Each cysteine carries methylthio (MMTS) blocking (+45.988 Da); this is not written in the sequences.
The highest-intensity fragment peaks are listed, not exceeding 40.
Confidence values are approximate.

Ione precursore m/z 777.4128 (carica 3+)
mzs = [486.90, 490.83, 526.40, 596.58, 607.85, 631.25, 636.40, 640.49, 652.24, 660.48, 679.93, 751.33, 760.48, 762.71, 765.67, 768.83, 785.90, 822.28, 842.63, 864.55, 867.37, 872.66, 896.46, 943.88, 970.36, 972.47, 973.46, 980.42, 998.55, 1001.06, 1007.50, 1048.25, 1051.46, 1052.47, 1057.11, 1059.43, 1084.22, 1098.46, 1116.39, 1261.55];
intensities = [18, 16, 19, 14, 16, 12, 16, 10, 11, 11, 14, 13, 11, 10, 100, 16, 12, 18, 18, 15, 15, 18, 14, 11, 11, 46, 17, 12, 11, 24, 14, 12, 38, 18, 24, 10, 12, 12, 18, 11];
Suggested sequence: PLTPMAQQIAYGSPTNPFVVAK (fairly high)
PTMs: none
Elemental formula: C107H168N26O30S
Calculated monoisotopic mass: 2329.2140 Da
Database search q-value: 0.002
Protein match: PDZ and LIM domain protein Zasp (BEMITA_LOCUS6329, A0A9P0CF36)
Protein positions: 253-274
Protein's organism: Bemisia tabaci
Observed mass: 2329.217 Da
Explained peaks: 660.48 [y6], 972.47 [y9], 486.90 [y9++], 1059.43 [y10], 1116.39 [y11], 640.49 [y12++], 867.37 [b8], 980.42 [b9], 1051.46 [b10], 607.85 [b11++], 636.40 [b12++], 679.93 [b13++], 1007.50 [b19++], 1057.11 [b20++], 998.55 [b19-H2O++], 973.46 [y9 isotope], 1052.47 [b10 isotope]

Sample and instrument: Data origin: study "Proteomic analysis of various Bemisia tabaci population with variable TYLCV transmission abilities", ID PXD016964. Taxon: Bemisia tabaci. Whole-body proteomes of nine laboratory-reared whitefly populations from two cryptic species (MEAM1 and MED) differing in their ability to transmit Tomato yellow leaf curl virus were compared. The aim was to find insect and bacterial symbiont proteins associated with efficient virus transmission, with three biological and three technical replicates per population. Adults ground in liquid nitrogen, TCA-acetone precipitation, urea solubilisation, DTT reduction, MMTS blocking, trypsin digestion, SPE desalting; nanoLC C18 on LTQ Orbitrap Velos, top-10 DDA, triplicate injections with blanks. The sample: material: whole adult insects; medium: cotton seedlings. Proteolysis: trypsin. Instrument | LTQ Orbitrap Velos. The fragment scans are low resolution (about ±0.5 m/z).